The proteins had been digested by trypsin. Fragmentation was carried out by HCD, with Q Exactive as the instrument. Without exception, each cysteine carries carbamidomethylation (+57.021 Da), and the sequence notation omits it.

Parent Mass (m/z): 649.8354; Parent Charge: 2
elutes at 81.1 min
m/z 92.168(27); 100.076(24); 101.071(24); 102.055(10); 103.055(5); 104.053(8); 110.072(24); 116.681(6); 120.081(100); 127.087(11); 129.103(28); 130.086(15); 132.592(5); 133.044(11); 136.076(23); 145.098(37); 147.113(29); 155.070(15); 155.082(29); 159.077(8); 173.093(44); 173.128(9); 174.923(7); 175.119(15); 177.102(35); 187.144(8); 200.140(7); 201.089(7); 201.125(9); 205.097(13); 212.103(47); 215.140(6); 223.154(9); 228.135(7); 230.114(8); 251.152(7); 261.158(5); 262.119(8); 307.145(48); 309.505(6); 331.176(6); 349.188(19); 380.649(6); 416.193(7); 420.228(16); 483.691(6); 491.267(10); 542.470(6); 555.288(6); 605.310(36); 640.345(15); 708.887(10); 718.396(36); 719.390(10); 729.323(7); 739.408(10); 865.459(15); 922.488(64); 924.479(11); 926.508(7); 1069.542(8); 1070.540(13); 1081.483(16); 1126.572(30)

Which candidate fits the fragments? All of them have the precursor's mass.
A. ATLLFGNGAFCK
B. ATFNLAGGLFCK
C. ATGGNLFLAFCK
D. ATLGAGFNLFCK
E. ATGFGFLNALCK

E (ATGFGFLNALCK). Matched b and y fragment ions: 4 for A, 5 for B, 6 for C, 4 for D and 12 for E.

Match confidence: very high, 99%
Peak assignments: 120.081 [immonium F] | 129.103 [y(1)-H2O+] | 130.086 [y(1)-NH3+] | 133.044 [immonium C(cam)] | 145.098 [a(2)+] | 147.113 [y(1)+] | 155.082 [b(2)-H2O+] | 159.077 [TG internal] | 173.093 [b(2)+] | 177.102 [GF-CO internal] | 200.140 [LN-CO internal] | 205.097 [GF internal] | 212.103 [b(3)-H2O+] | 228.135 [LN internal] | 230.114 [b(3)+] | 261.158 [FL internal] | 262.119 [GFG internal] | 307.145 [y(2)+] | 416.193 [b(5)-H2O+] | 420.228 [y(3)+] | 491.267 [y(4)+] | 605.310 [y(5)+] | 718.396 [y(6)+] | 865.459 [y(7)+] | 922.488 [y(8)+] | 1069.542 [y(9)+] | 1126.572 [y(10)+]